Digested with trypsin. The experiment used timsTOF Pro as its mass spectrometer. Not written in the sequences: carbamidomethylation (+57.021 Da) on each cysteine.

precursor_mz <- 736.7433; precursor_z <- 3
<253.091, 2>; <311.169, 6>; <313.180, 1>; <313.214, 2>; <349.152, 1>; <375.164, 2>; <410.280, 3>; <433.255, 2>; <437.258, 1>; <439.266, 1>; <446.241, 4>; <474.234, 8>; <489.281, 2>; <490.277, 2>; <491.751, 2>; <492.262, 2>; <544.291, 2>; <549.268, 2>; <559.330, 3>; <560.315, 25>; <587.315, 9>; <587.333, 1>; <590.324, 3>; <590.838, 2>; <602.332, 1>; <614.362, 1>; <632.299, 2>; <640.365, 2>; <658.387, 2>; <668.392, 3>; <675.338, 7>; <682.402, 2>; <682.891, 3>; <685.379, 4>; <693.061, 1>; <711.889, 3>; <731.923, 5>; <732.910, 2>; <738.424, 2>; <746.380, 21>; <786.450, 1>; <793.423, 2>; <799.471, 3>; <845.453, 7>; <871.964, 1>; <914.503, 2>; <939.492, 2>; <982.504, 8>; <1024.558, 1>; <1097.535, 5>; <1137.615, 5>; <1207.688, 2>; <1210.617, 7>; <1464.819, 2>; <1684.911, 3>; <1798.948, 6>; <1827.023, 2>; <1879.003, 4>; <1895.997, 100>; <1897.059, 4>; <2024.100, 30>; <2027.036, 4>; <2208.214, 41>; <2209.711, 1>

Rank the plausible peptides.
ALKPGGVYLVLDHVADAGSGLR
Chance of being right: 0.99

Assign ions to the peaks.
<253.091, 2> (none); <311.169, 6> (internal PGGV); <313.180, 1> (none); <313.214, 2> (none); <349.152, 1> (none); <375.164, 2> (none); <410.280, 3> (b4); <433.255, 2> (none); <437.258, 1> (none); <439.266, 1> (none); <446.241, 4> (none); <474.234, 8> (internal PGGVY); <489.281, 2> (y5); <490.277, 2> (none); <491.751, 2> (y10(2+)); <492.262, 2> (none); <544.291, 2> (none); <549.268, 2> (y11(2+)); <559.330, 3> (none); <560.315, 25> (y6); <587.315, 9> (internal PGGVYL); <587.333, 1> (none); <590.324, 3> (none); <590.838, 2> (none); <602.332, 1> (none); <614.362, 1> (none); <632.299, 2> (none); <640.365, 2> (none); <658.387, 2> (none); <668.392, 3> (none); <675.338, 7> (y7); <682.402, 2> (b13(2+)); <682.891, 3> (none); <685.379, 4> (none); <693.061, 1> (none); <711.889, 3> (y14(2+)); <731.923, 5> (b14(2+)); <732.910, 2> (none); <738.424, 2> (none); <746.380, 21> (y8); <786.450, 1> (b8); <793.423, 2> (y15(2+)); <799.471, 3> (none); <845.453, 7> (y9); <871.964, 1> (none); <914.503, 2> (none); <939.492, 2> (y19-H2O(2+)); <982.504, 8> (y10); <1024.558, 1> (none); <1097.535, 5> (y11); <1137.615, 5> (none); <1207.688, 2> (none); <1210.617, 7> (y12); <1464.819, 2> (none); <1684.911, 3> (y16); <1798.948, 6> (y18); <1827.023, 2> (none); <1879.003, 4> (y19-NH3); <1895.997, 100> (y19); <1897.059, 4> (none); <2024.100, 30> (y20); <2027.036, 4> (none); <2208.214, 41> (p); <2209.711, 1> (none)

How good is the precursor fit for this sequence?
The computed m/z is 736.7427; the error is therefore +0.8 ppm.

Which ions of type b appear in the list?
b4, b8, b13 and b14.

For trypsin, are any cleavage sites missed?
Missed cleavages: none.